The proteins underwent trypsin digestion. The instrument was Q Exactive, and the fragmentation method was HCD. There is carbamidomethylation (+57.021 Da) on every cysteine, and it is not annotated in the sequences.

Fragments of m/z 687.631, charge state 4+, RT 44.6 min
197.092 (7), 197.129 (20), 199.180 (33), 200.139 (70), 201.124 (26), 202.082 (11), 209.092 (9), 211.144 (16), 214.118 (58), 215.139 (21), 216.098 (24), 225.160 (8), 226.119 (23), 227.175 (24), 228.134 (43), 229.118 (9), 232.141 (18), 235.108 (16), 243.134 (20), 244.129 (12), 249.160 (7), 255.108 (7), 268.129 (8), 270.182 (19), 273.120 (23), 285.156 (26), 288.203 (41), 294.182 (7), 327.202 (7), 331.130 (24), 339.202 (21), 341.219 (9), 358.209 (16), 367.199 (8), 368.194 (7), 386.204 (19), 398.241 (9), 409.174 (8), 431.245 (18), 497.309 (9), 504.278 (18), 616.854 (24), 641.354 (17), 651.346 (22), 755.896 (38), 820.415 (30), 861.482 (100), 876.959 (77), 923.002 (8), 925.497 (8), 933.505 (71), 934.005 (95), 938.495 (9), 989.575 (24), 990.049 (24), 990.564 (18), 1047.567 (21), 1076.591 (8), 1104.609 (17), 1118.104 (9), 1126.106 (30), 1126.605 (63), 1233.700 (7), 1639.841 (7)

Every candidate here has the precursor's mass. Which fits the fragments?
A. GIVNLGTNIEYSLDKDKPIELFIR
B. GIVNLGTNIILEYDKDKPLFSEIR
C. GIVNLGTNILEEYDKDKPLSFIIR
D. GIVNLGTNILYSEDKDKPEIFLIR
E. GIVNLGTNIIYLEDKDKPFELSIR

(B)
Matched fragment ions of the b and y series: 7 for A, 17 for B, 7 for C, 7 for D and 12 for E.

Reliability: 0.99
Annotation: 861.482 y7, 934.005 y15^2 M+1, 876.959 y14^2, 933.505 y15^2, 1126.605 y19^2 M+1, 288.203 y2, 755.896 y12^2, 820.415 y13^2, 1126.106 y19^2, 285.156 internal NLG, 990.049 y16^2, 989.575 y8, 616.854 y10^2, 273.120 internal GTN, 651.346 y5, 386.204 internal NLGT, 270.182 b3, 504.278 y4, 431.245 y7^2, 1104.609 y9, 244.129 y4-NH3^2, 341.219 internal NII, 497.309 b5, 367.199 b4-NH3, 1639.841 y13, 327.202 internal IVN, 255.108 internal GTN-H2O